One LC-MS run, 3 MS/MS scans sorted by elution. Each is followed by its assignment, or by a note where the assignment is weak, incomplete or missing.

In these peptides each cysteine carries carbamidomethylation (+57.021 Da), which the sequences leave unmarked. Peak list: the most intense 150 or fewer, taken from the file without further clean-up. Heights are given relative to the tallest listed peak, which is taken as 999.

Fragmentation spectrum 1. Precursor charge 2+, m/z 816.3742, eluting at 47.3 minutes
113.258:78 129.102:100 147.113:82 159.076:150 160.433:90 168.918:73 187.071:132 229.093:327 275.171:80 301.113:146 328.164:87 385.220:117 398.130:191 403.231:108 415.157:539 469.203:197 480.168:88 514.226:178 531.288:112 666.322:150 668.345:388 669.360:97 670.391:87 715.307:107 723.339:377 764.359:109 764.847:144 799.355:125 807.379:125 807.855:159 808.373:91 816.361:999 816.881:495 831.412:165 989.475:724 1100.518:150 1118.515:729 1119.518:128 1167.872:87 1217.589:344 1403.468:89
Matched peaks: none
Suggested sequence: no reliable match
Neutral mass: 1630.734 Da

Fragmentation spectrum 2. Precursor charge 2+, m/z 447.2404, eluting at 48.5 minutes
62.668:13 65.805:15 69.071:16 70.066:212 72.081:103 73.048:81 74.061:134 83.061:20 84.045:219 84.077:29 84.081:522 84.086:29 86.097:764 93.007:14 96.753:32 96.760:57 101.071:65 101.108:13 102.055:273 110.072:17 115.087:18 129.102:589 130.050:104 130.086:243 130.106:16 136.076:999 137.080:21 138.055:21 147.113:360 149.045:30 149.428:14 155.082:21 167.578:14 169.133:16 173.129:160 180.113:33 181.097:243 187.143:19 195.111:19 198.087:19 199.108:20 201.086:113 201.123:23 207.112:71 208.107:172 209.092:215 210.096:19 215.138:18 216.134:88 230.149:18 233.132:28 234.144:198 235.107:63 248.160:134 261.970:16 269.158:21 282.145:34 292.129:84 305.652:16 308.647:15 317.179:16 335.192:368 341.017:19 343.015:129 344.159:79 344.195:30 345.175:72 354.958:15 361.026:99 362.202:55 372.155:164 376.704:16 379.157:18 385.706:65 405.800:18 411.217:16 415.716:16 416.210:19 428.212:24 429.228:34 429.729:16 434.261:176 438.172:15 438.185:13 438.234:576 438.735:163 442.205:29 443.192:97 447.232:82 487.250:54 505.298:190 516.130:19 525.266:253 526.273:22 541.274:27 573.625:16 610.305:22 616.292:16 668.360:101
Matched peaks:
ion	m/z
y1 +K	147.113
y2 +T	248.160
y3 +S	335.192
y4 +V	434.261
y5 +A	505.298
y6 +Y	668.360
y1-H2O	129.102
y1-NH3	130.086
y2-H2O	230.149
y3-H2O	317.179
b2-H2O	208.107
b2-NH3	209.092
b3-NH3	372.155
b4-H2O	442.205
b4-NH3	443.192
b5-H2O	541.274
a1	101.071
parent-H2O^2	438.234
int. YA-CO	207.112
int. YA	235.107
immonium P	70.066
immonium V	72.081
immonium T	74.061
immonium Q-NH3	84.045
immonium K-NH3	84.081
immonium K	101.108
immonium Y	136.076
y1-H2O iso1	130.106
immonium Y iso1	137.080
b2-NH3 iso1	210.096
parent-H2O^2 iso1	438.735
Suggested sequence: QPYAVSTK
How sure: 98%
Theoretical neutral mass: 892.4654 Da; Cleavages seen: 6 of 7; Neutral mass: 892.466 Da
Further peaks fit a co-eluting peptide: SKAEAESLYQSK, charge 3, m/z 447.56; its peaks: b2 216.134, y2 234.144, y3 362.202, b4 416.210, b5 487.250, y4 525.266, b6 616.292

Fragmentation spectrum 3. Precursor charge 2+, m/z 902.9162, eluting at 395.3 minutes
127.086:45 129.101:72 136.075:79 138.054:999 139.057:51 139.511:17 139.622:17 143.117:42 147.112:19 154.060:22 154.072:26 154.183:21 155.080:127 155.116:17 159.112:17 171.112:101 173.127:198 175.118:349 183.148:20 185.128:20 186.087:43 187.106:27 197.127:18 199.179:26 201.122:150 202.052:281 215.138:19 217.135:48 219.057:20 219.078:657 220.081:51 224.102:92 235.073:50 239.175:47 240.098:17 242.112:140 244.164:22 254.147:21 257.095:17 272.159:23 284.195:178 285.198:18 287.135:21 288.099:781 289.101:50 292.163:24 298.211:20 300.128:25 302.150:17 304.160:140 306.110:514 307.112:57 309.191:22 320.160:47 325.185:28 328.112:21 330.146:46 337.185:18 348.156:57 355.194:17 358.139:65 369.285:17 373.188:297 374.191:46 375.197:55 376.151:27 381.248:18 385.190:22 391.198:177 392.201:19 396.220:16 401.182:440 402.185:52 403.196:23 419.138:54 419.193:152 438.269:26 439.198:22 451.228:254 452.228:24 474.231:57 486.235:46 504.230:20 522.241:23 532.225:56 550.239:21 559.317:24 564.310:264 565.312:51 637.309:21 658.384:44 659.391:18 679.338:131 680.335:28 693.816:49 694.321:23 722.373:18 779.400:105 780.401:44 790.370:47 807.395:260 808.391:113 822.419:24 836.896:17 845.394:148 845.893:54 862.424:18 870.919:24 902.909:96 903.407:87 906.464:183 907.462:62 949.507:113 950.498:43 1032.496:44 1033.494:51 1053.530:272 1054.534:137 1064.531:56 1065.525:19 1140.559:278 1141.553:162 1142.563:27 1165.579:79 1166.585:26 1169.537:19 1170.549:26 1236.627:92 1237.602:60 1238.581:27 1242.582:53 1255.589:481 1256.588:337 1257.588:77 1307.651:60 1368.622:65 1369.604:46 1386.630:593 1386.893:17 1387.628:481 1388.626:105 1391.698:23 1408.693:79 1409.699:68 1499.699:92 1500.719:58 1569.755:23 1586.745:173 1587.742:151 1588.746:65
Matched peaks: none
Suggested sequence: no reliable match
Neutral mass: 1803.818 Da

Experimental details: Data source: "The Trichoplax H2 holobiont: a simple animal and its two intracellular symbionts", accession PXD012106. This sample is of Trichoplax sp. H2 origin. Sample conditions: material: whole animals. Cleavage enzyme: trypsin. Tandem mass spectra were obtained on Q Exactive by means of HCD fragmentation.